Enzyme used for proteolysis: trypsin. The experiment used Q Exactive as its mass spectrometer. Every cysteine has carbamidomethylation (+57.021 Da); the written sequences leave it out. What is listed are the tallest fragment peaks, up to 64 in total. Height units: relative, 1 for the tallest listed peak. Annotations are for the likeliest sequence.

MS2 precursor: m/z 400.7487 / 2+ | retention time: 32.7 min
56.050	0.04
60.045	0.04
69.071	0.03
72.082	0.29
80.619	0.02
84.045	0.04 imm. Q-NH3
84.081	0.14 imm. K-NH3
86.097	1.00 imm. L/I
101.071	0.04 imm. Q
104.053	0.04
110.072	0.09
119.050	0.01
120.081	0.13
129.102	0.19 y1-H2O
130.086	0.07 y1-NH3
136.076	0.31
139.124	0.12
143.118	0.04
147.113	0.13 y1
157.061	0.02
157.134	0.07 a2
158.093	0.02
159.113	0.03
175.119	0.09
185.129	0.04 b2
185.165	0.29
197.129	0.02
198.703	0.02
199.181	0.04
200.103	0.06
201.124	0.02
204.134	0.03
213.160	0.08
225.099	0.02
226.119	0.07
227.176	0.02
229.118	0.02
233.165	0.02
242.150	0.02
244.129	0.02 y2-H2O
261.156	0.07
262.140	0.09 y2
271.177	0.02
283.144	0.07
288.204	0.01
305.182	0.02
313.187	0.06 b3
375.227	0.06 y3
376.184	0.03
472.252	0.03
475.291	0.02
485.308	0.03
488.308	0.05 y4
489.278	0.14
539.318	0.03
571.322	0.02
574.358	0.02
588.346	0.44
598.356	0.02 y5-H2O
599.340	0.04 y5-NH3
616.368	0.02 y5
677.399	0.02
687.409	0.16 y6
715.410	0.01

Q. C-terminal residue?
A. Residue: lysine (K).

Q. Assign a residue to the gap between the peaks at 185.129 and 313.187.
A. It works out to 128.058, which fits glutamine (Q) (residue mass 128.059).

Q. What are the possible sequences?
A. IAQLLDK
ID confidence: 0.99
Runners-up: -

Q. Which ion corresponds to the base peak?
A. The signal at m/z 86.097 is annotated imm. L/I: the immonium ion of leucine or isoleucine.

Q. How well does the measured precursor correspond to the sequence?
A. The calculated m/z is 400.7475, so the error is +3.1 ppm.